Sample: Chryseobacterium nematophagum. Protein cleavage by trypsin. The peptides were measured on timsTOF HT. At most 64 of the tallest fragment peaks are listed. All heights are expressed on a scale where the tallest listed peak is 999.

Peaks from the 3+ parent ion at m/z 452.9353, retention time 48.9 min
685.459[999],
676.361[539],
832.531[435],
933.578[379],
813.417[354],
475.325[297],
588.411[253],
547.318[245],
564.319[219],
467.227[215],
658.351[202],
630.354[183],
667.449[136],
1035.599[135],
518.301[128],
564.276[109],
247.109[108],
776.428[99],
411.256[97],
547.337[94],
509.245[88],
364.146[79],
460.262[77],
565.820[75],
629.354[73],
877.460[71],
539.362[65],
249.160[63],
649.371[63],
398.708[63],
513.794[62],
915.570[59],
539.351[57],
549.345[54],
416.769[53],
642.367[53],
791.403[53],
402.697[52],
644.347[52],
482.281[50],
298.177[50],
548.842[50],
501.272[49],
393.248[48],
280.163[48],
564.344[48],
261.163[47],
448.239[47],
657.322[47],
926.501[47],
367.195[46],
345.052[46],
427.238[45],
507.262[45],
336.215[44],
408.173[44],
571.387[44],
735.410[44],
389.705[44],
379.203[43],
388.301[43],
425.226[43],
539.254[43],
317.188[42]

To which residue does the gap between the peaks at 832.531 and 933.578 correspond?
That is a gap of 101.047, so it matches threonine (T) (residue mass 101.048).

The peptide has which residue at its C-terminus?
Lysine, written K.

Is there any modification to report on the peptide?
None to report.

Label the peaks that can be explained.
mz,ion
475.325,y4
588.411,y5 +L
685.459,y6 +P
832.531,y7 +F
416.769,y7^2+
933.578,y8 +T
261.163,b2 +FL
571.387,y5-17
667.449,y6-18
915.570,y8-18
507.262,b4-18
298.177,PLS internal

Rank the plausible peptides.
FLYTFPLSLKK - 99%

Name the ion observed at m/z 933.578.
That's y8 at m/z 933.578, in other words the last 8 residues (TFPLSLKK), charge 1+.

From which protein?
TonB C-terminal domain-containing protein (D1631_02880, A0A3M7TFG4), residues 137 to 147 (other genes whose proteins hold it: 1).

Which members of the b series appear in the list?
b2.

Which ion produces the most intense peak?
Ion y6 is the peak at m/z 685.459: the last 6 residues (PLSLKK), charge 1+.